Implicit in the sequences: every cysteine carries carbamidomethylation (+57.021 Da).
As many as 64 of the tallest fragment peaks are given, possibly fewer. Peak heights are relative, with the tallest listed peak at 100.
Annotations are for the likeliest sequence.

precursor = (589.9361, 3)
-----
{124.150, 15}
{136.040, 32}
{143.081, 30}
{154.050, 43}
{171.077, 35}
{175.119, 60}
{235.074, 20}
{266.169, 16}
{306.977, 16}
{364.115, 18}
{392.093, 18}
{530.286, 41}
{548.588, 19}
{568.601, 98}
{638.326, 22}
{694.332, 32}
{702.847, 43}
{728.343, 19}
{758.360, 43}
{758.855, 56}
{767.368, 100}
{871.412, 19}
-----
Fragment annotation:
ion	m/z
y1	175.119
y4++	266.169
y8++	530.286
y10++	638.326
y11++	702.847
y12++	767.368
b2	235.074
b3	364.115
y11-NH3++	694.332
y12-H2O++	758.360
y12-NH3++	758.855
b2-CH4SO	171.077
p-CH4SO+++	568.601
Candidate peptides:
1. SM[+15.9949]EETDNEREISRR (prob. 90%)
Calculated monoisotopic mass: 1766.7853 Da | Share of listed intensity explained: 73% | Bonds covered: 6 of 13 | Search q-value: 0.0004 | Order taken from the database: S1-M2, T5-D6, N7-E10, I11-R13

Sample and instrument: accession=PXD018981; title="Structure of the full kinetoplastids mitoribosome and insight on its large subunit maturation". The study covers Leishmania tarentolae and Trypanosoma cruzi cruzi. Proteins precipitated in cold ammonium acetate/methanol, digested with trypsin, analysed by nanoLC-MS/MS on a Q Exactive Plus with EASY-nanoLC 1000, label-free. Enzymatic digestion was performed using trypsin.